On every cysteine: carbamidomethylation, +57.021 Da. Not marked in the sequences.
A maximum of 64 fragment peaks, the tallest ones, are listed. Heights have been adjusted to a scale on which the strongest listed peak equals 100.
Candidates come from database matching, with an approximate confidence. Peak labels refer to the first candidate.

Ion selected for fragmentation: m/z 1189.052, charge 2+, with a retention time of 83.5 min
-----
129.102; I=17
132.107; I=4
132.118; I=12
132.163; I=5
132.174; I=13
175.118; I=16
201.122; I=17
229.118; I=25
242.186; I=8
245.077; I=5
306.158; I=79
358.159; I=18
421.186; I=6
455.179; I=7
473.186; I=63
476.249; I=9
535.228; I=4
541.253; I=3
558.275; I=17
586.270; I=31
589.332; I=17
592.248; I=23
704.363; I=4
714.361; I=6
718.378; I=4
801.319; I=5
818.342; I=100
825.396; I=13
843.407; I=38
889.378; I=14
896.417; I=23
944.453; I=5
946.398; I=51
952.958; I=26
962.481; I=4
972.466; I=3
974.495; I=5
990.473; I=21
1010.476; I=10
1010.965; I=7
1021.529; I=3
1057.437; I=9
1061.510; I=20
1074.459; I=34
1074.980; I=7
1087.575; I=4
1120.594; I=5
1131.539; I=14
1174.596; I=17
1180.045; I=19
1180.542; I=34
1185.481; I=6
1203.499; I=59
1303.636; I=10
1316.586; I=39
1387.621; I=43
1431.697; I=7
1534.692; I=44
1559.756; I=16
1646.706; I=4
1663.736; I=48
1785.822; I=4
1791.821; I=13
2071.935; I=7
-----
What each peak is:
y1: 175.118
a2: 201.122
b2: 229.118
int. LK: 242.186
int. ED: 245.077
y2: 306.158
b3: 358.159
y3: 421.186
b4-H2O: 455.179
b4: 473.186
int. KEFA: 476.249
y4: 535.228
a5: 558.275
b5: 586.270
y5: 592.248
b6: 714.361
y7-NH3: 801.319
y7: 818.342
b7-H2O: 825.396
b7: 843.407
y8: 889.378
y16++: 896.417
y17-NH3++: 944.453
y9: 946.398
y17++: 952.958
a8: 962.481
b8-H2O: 972.466
b8: 990.473
y18++: 1010.476
y10-NH3: 1057.437
b9: 1061.510
y10: 1074.459
y20++: 1131.539
b10: 1174.596
parent-H2O++: 1180.045
parent-NH3++: 1180.542
y11-H2O: 1185.481
y11: 1203.499
b11: 1303.636
y12: 1316.586
y13: 1387.621
b12: 1431.697
y14: 1534.692
b14: 1559.756
y15-NH3: 1646.706
y15: 1663.736
y16: 1791.821
b19: 2071.935
Call: DLEDLKEFAIEQGAPEGNDMR
Reliability: 99%
Formula: C100H157N27O38S
Explained intensity: 91%
Cleavages seen: 19 of 20
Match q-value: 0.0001
Precursor neutral mass: 2376.089 Da
Stretches of unproven order: P15-E16

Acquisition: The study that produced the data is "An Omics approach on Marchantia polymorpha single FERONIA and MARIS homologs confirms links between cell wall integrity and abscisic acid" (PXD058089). The specimen is from Marchantia polymorpha. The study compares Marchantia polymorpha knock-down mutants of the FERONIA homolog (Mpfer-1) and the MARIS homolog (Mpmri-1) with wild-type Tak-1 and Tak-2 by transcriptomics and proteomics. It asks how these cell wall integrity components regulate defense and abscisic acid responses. The sample: run type: fraction series; material: thallus with rhizoids; pooled conditions: Tak-1, Tak-2, Mpfer-1, Mpmri-1; extract: strong cation exchange fractionation; fraction: SCX fraction 6. Digestion was done with trypsin. Instrument and fragmentation method: Q Exactive Plus, HCD.